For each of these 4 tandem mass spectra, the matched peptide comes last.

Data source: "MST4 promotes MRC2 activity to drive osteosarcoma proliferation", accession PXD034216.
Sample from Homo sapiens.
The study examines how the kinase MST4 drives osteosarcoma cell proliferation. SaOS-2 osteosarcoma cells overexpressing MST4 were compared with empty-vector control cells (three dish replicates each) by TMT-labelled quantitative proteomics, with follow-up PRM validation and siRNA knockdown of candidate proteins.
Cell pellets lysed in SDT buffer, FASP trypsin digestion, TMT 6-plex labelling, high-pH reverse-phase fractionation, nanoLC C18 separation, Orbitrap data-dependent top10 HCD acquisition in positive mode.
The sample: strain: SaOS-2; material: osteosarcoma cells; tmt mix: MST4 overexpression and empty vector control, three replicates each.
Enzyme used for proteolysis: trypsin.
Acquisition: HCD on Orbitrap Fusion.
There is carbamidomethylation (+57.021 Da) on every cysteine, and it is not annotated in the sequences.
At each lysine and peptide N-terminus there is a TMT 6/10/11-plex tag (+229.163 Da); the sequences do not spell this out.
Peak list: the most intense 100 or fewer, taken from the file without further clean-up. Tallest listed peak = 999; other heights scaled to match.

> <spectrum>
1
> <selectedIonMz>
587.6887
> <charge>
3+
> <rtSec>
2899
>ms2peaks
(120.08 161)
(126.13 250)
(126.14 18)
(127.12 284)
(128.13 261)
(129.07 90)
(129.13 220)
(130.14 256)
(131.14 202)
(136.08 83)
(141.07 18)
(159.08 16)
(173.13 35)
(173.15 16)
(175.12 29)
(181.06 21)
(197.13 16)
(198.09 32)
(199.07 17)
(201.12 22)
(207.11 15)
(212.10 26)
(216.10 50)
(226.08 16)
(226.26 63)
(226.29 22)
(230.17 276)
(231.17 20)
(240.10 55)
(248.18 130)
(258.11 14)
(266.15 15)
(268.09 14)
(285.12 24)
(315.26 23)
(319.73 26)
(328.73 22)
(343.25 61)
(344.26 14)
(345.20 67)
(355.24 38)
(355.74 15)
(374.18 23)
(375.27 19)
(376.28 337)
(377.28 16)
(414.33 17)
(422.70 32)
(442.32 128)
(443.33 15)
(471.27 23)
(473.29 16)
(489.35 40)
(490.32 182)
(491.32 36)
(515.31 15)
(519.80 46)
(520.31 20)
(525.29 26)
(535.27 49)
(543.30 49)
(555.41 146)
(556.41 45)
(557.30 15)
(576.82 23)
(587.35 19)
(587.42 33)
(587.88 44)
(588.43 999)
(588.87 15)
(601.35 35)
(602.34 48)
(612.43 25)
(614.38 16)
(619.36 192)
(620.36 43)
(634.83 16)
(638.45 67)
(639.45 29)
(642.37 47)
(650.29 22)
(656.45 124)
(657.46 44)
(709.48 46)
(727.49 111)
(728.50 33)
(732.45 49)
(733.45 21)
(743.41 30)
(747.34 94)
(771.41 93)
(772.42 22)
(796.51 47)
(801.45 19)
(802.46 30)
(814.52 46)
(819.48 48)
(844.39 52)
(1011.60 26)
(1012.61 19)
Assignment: LVITASQSLENK 99%
Molecular formula: C72[13C]8H139N17[15N]2O24
Organism: Homo sapiens
Fragment assignments: reporter at 126.13 | reporter at 127.12 | reporter at 128.13 | reporter at 129.13 | reporter at 130.14 | reporter at 131.14 | AS-H2O internal at 141.07 | AS internal at 159.08 | SL-CO internal at 173.13 | SQ-H2O internal at 198.09 | SL internal at 201.12 | SQ internal at 216.10 | intact tag at 230.17 | intact tag M+1 at 231.17 | a1 at 315.26 | b1 at 343.25 | b1 M+1 at 344.26 | y1 at 376.28 | y1 M+1 at 377.28 | b2 at 442.32 | b2 M+1 at 443.33 | y2-NH3 at 473.29 | y2 at 490.32 | y2 M+1 at 491.32 | b3 at 555.41 | b3 M+1 at 556.41 | y3-H2O at 601.35 | y3 at 619.36 | y3 M+1 at 620.36 | b4-H2O at 638.45 | b4-H2O M+1 at 639.45 | b4 at 656.45 | b4 M+1 at 657.46 | b5-H2O at 709.48 | b5 at 727.49 | b5 M+1 at 728.50 | y4 at 732.45 | y4 M+1 at 733.45 | b6-H2O at 796.51 | y5-NH3 at 802.46 | b6 at 814.52 | y5 at 819.48 | b8-H2O at 1011.60

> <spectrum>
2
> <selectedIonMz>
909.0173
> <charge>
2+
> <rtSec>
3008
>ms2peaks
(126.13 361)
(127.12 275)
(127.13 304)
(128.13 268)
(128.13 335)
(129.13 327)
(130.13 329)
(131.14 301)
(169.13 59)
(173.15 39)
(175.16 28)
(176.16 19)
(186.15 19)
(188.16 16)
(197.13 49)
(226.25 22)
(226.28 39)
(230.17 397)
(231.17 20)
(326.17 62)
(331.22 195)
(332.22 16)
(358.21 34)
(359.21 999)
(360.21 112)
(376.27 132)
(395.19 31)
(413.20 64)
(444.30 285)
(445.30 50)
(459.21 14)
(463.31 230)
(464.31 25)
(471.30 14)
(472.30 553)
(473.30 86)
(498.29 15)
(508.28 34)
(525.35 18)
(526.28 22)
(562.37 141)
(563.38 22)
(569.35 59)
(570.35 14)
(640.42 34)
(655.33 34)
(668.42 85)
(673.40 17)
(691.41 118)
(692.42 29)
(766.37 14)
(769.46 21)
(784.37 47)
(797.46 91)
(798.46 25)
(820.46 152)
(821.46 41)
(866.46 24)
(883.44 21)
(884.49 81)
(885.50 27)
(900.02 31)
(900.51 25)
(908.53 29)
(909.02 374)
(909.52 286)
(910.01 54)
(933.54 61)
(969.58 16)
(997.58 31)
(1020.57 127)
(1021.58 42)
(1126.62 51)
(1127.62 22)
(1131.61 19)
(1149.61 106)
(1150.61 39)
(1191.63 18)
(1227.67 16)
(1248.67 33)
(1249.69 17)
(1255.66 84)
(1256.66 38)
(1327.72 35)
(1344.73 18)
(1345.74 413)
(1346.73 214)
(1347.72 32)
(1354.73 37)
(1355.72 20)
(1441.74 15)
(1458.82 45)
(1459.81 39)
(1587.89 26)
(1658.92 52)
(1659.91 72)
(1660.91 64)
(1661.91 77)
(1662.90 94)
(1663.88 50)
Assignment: EIPVESIEEVSK 99%
Molecular formula: C75[13C]8H139N15[15N]2O27
Organism: Homo sapiens
Fragment assignments: reporter at 126.13 | reporter at 127.12 | reporter at 127.13 | reporter at 128.13 | reporter at 128.13 | reporter at 129.13 | reporter at 130.13 | reporter at 131.14 | PV-CO internal at 169.13 | PV internal at 197.13 | intact tag at 230.17 | intact tag M+1 at 231.17 | PVE internal at 326.17 | a1 at 331.22 | a1 M+1 at 332.22 | b1 at 359.21 | b1 M+1 at 360.21 | y1 at 376.27 | PVES internal at 413.20 | a2 at 444.30 | a2 M+1 at 445.30 | ESIE internal at 459.21 | y2 at 463.31 | y2 M+1 at 464.31 | b2 at 472.30 | b2 M+1 at 473.30 | PVESI internal at 526.28 | y3 at 562.37 | y3 M+1 at 563.38 | b3 at 569.35 | b3 M+1 at 570.35 | a4 at 640.42 | PVESIE internal at 655.33 | b4 at 668.42 | y4 at 691.41 | y4 M+1 at 692.42 | a5 at 769.46 | b5 at 797.46 | b5 M+1 at 798.46 | y5 at 820.46 | y5 M+1 at 821.46 | b6 at 884.49 | b6 M+1 at 885.50 | prec-NH3++ at 900.51 | prec++ at 909.02 | prec++ M+1 at 909.52 | prec++ M+2 at 910.01 | y6 at 933.54 | a7 at 969.58 | b7 at 997.58 | y7 at 1020.57 | y7 M+1 at 1021.58 | b8 at 1126.62 | b8 M+1 at 1127.62 | y8-H2O at 1131.61 | y8 at 1149.61 | y8 M+1 at 1150.61 | y9 at 1248.67 | b9 at 1255.66 | b9 M+1 at 1256.66 | y10-H2O at 1327.72 | y10 at 1345.74 | y10 M+1 at 1346.73 | b10 at 1354.73 | y11 at 1458.82 | y11 M+1 at 1459.81

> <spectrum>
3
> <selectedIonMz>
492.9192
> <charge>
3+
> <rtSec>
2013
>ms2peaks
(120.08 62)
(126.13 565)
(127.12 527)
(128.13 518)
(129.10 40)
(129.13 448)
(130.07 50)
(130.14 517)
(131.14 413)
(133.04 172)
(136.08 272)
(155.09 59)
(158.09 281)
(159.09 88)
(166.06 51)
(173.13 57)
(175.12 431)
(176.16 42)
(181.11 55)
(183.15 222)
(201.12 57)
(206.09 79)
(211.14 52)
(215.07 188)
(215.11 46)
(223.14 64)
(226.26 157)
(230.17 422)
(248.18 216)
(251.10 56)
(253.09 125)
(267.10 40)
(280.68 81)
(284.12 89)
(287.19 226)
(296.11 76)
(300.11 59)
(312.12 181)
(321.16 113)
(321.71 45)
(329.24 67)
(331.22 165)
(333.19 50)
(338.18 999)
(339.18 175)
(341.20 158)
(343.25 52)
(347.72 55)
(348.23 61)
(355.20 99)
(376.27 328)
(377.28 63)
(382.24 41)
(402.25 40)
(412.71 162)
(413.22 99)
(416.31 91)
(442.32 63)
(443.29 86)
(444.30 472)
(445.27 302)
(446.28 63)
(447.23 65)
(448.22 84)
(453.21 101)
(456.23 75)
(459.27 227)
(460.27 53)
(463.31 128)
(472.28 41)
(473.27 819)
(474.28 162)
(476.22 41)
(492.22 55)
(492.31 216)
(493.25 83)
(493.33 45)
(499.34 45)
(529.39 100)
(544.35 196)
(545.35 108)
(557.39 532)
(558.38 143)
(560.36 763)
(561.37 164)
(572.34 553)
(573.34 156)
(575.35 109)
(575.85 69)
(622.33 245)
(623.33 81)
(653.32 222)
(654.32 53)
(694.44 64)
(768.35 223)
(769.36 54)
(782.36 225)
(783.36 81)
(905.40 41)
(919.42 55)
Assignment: GWVHDSIDYR 99%
Molecular formula: C64[13C]4H98N17[15N]O19
Organism: Homo sapiens
Fragment assignments: reporter at 126.13 | reporter at 127.12 | reporter at 128.13 | reporter at 129.13 | reporter at 130.14 | reporter at 131.14 | immonium Y at 136.08 | y1-NH3 at 158.09 | immonium W at 159.09 | SI-CO internal at 173.13 | y1 at 175.12 | SI internal at 201.12 | intact tag at 230.17 | HD internal at 253.09 | b1 at 287.19 | y2-NH3 at 321.16 | y2 at 338.18 | y2 M+1 at 339.18 | b4++ at 355.20 | b5++ at 412.71 | b5++ M+1 at 413.22 | a2 at 445.27 | b6-H2O++ at 447.23 | y3 at 453.21 | b6++ at 456.23 | b2 at 473.27 | b2 M+1 at 474.28 | a3 at 544.35 | a3 M+1 at 545.35 | b3 at 572.34 | b3 M+1 at 573.34 | y5 at 653.32 | y6 at 768.35 | y6 M+1 at 769.36 | y7 at 905.40

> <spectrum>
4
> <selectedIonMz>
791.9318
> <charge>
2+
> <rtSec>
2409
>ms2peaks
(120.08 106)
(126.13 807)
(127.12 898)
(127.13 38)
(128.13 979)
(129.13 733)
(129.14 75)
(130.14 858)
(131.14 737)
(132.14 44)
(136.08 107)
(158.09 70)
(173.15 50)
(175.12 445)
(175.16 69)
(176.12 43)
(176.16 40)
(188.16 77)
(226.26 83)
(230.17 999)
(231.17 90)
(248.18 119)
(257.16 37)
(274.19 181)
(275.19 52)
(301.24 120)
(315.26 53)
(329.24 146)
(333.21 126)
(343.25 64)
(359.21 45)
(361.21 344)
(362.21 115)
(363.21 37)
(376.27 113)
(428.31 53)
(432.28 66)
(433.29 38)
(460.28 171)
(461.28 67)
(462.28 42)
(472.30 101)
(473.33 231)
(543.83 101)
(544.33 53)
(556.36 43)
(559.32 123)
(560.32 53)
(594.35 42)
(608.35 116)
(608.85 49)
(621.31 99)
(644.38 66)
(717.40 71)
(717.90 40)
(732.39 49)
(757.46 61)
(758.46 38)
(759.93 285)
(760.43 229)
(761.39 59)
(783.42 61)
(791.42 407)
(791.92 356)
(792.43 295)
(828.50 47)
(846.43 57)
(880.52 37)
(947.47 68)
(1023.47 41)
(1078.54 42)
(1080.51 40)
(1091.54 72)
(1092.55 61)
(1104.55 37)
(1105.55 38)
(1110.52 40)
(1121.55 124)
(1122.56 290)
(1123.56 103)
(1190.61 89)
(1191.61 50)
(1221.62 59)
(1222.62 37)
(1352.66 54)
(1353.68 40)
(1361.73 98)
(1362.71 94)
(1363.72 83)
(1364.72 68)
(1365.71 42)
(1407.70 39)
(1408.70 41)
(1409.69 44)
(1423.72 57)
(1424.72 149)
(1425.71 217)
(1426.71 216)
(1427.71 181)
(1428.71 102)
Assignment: LEMENTYPK 90%
Molecular formula: C65[13C]8H117N13[15N]2O21S
Organism: Homo sapiens
Fragment assignments: reporter at 126.13 | reporter at 127.12 | reporter at 127.13 | reporter at 128.13 | reporter at 129.13 | reporter at 129.14 | reporter at 130.14 | reporter at 131.14 | reporter M+1 at 132.14 | immonium Y at 136.08 | intact tag at 230.17 | intact tag M+1 at 231.17 | a1 at 315.26 | b1 at 343.25 | y1 at 376.27 | b2 at 472.30 | y2 at 473.33 | prec-NH3++ at 783.42 | b6 at 947.47 | b7 at 1110.52